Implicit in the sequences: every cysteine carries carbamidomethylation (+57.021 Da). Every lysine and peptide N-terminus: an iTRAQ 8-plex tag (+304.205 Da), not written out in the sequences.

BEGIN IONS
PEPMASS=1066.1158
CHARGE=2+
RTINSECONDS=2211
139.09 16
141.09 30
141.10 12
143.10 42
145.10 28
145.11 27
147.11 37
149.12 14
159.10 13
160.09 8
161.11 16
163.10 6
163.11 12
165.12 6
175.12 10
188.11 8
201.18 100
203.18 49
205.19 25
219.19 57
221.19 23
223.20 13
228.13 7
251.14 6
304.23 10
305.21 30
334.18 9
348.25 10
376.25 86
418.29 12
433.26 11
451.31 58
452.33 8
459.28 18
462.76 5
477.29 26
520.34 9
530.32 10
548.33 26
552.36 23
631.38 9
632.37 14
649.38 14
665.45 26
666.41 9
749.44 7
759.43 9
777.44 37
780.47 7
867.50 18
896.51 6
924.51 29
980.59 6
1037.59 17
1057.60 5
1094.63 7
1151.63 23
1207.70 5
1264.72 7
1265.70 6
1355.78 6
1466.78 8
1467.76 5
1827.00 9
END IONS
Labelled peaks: 451.31: y1, 552.36: y2, 665.45: y3, 780.47: y4, 867.50: y5, 980.59: y6, 1094.63: y7, 1207.70: y8, 376.25: b1, 477.29: b2, 548.33: b3, 649.38: b4, 777.44: b5, 924.51: b6, 1037.59: b7, 1151.63: b8, 1264.72: b9, 1466.78: b11, 459.28: b2-H2O, 530.32: b3-H2O, 631.38: b4-H2O, 759.43: b5-H2O, 348.25: a1, 520.34: a3, 749.44: a5, 896.51: a6, 1057.60: p-NH3(2+), 228.13: int(LN), 305.21: intact tag
Peptide candidates:
1. ATATQFLNISDLTK (secure, 99%)
Mods: only the fixed ones; Error: +1.2 ppm; Intensity explained: 45%; Bond coverage: 13 of 13; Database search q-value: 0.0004; Protein match: Uncharacterized protein (MAE_33720, B0JMA9); Neutral mass: 2130.217 Da

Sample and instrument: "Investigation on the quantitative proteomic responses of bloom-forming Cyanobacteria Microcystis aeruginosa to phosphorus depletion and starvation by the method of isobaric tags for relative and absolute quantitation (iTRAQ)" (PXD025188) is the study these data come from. Origin (species): Microcystis aeruginosa. The sample: strain: FACHB-905; material: cells; medium: BG-11 with varied phosphorus; time: 7 days; mixed conditions: phosphorus 5.4 mg/L (2 replicates), 0.054 mg/L (3 replicates), 0 mg/L (3 replicates); fraction: SCX fraction 5. The proteins underwent trypsin digestion. Instrument used: Q Exactive HF. Fragmentation used: HCD.